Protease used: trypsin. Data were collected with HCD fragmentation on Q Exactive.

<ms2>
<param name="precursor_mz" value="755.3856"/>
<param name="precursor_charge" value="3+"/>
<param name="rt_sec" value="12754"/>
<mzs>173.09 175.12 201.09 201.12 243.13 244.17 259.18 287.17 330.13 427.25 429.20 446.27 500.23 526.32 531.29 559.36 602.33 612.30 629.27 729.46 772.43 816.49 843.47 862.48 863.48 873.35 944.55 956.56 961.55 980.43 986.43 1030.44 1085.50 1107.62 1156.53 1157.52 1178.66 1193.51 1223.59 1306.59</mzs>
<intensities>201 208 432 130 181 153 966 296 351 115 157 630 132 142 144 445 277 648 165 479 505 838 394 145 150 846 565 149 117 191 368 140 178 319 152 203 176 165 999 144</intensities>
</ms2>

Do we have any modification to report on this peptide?
No, none to report.

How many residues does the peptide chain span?
The peptide is 21 residues long.

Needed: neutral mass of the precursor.
2263.135 Da, which is the difference m/z − 1.00728 multiplied by 3.

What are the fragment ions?
y1 +R 175.12, y4 +GTI 446.27, y5 +I 559.36, y7 +GL 729.46, y8 +S 816.49, y9 +Q 944.55, y10 +Y 1107.62, y11 +A 1178.66, b2 +AE 201.09, b3 +E 330.13, b4 +V 429.20, b5 +A 500.23, b6 +E 629.27, b11 1157.52, a2 173.09, int SL 201.12, int LE 243.13

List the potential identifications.
AEEVAESLEQAYQSGLIGTIR (0.99)